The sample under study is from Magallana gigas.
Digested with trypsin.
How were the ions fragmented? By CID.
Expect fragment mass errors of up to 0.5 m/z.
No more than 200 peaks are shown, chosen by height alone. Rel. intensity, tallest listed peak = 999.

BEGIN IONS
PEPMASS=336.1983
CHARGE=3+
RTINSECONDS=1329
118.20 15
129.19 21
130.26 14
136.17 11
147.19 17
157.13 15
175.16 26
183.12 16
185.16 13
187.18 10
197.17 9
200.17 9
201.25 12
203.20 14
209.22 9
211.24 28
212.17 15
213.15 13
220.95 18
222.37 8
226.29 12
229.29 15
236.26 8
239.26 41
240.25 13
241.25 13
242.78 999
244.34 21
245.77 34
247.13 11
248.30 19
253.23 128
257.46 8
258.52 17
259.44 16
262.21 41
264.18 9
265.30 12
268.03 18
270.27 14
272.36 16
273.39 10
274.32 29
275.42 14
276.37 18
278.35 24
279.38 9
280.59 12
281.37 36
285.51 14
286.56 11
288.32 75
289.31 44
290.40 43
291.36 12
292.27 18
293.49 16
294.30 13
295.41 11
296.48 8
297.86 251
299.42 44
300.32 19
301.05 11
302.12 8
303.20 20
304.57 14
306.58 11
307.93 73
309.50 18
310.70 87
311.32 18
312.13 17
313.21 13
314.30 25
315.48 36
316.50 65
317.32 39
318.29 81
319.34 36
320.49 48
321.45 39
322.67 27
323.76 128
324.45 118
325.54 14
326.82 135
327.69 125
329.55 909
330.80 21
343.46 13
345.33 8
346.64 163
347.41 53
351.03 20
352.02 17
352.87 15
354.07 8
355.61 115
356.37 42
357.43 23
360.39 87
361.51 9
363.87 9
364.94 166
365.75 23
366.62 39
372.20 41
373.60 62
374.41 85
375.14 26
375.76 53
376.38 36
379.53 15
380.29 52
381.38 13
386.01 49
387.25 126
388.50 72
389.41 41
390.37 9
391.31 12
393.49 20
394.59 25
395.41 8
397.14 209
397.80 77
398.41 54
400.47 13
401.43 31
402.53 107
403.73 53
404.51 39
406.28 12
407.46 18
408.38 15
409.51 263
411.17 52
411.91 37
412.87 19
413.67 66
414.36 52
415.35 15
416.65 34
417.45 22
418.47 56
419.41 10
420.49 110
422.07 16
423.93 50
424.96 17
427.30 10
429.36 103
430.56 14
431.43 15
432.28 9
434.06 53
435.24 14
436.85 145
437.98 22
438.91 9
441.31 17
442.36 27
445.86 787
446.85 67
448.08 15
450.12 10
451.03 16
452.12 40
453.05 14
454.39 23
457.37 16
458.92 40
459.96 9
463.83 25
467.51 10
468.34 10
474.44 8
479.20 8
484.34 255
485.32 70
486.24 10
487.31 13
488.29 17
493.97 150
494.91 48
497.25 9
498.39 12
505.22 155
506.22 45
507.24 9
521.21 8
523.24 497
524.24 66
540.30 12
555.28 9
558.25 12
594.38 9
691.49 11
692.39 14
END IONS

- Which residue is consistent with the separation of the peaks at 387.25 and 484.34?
  That is a gap of 97.09, so it matches proline (P) (residue mass 97.05).

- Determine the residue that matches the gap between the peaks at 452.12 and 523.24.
  The observed gap, 71.12, agrees with the residue mass of alanine (A), 71.04.

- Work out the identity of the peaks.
  175.16 is y1; 242.78 is y4++; 253.23 is b5-H2O++; 310.70 is b6++; 360.39 is b7++; 387.25 is y3; 452.12 is b4; 453.05 is b4 iso1; 484.34 is y4; 485.32 is y4 iso1; 505.22 is b5-H2O; 506.22 is b5-H2O iso1; 523.24 is b5; 524.24 is b5 iso1

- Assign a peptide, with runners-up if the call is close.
  #1 NHVTAPVIR, highly likely, 95%

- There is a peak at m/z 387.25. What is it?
  Ion y3 is the peak at m/z 387.25: the last 3 residues (VIR), charge 1+.

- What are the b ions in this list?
  b4, b5, b6 and b7.